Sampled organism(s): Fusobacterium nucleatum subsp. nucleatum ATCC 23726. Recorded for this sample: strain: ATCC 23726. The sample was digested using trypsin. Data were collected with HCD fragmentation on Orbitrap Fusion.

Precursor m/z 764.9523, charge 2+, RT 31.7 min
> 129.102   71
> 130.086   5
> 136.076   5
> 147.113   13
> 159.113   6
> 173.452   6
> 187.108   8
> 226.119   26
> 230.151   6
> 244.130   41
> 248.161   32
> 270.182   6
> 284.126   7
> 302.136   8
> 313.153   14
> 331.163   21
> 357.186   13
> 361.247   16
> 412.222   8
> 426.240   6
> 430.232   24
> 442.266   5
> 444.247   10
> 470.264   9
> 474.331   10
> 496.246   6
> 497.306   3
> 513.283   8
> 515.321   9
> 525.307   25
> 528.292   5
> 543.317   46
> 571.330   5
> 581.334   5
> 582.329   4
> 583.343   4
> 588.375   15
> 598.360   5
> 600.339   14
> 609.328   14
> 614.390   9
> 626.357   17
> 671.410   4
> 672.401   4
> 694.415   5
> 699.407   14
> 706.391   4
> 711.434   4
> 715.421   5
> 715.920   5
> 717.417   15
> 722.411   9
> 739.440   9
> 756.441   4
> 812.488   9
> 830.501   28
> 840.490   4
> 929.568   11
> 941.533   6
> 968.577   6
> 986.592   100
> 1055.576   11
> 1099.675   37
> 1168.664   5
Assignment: VSDKIGVIENLLTK (almost certain, 99%)
Molecular formula: C68H121N17O22 | Theoretical neutral mass: 1527.8872 Da | Precursor error: +1.9 ppm | Intensity explained: 81% | Backbone bonds with an ion: 13 of 13 | Organism: Fusobacterium nucleatum | Order not shown by the fragments: none
What each peak is:
> 129.102   71 "y1-H2O"
> 130.086   5 "y1-NH3"
> 136.076   5 "?"
> 147.113   13 "y1"
> 159.113   6 "a2"
> 173.452   6 "?"
> 187.108   8 "b2"
> 226.119   26 "?"
> 230.151   6 "y2-H2O"
> 244.130   41 "int(DK)"
> 248.161   32 "y2"
> 270.182   6 "int(IGV)"
> 284.126   7 "b3-H2O"
> 302.136   8 "b3"
> 313.153   14 "int(SDK-H2O)"
> 331.163   21 "int(SDK)"
> 357.186   13 "?"
> 361.247   16 "y3"
> 412.222   8 "b4-H2O"
> 426.240   6 "?"
> 430.232   24 "b4"
> 442.266   5 "int(NLLT)"
> 444.247   10 "int(SDKI)"
> 470.264   9 "int(IENL)"
> 474.331   10 "y4"
> 496.246   6 "?"
> 497.306   3 "?"
> 513.283   8 "?"
> 515.321   9 "a5"
> 525.307   25 "b5-H2O"
> 528.292   5 "b10^2"
> 543.317   46 "b5"
> 571.330   5 "?"
> 581.334   5 "?"
> 582.329   4 "b6-H2O"
> 583.343   4 "?"
> 588.375   15 "y5"
> 598.360   5 "?"
> 600.339   14 "b6"
> 609.328   14 "?"
> 614.390   9 "y11^2"
> 626.357   17 "?"
> 671.410   4 "a7"
> 672.401   4 "?"
> 694.415   5 "?"
> 699.407   14 "b7"
> 706.391   4 "?"
> 711.434   4 "?"
> 715.421   5 "y13^2"
> 715.920   5 "y13^2 isotope"
> 717.417   15 "y6"
> 722.411   9 "?"
> 739.440   9 "?"
> 756.441   4 "prec-NH3^2"
> 812.488   9 "b8"
> 830.501   28 "y7"
> 840.490   4 "?"
> 929.568   11 "y8"
> 941.533   6 "b9"
> 968.577   6 "y9-H2O"
> 986.592   100 "y9"
> 1055.576   11 "b10"
> 1099.675   37 "y10"
> 1168.664   5 "b11"